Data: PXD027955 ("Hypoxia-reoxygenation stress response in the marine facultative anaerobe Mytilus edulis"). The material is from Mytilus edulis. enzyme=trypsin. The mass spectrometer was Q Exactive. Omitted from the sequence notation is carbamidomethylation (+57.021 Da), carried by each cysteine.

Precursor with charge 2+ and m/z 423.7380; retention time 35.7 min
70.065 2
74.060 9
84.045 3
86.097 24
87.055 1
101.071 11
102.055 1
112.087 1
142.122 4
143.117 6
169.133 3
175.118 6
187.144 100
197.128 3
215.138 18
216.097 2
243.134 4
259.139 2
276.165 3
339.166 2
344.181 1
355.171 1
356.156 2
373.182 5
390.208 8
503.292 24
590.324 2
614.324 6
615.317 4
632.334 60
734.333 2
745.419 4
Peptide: TLEINTR [very high, 99%]
PTMs: none
Formula: C35H63N11O13
Calculated monoisotopic mass: 845.4607 Da
Intensity explained: 89%
Protein: HSP90B (MEDL_30224, A0A8S3SEB5)
Ion assignments:
175.118 → y1
276.165 → y2
390.208 → y3
503.292 → y4
632.334 → y5
745.419 → y6
215.138 → b2
344.181 → b3
259.139 → y2-17
373.182 → y3-17
614.324 → y5-18
197.128 → b2-18
74.060 → a1
187.144 → a2
216.097 → internal NT
243.134 → internal LE
84.045 → immonium E-18
86.097 → immonium L/I
87.055 → immonium N
102.055 → immonium E
112.087 → immonium R-17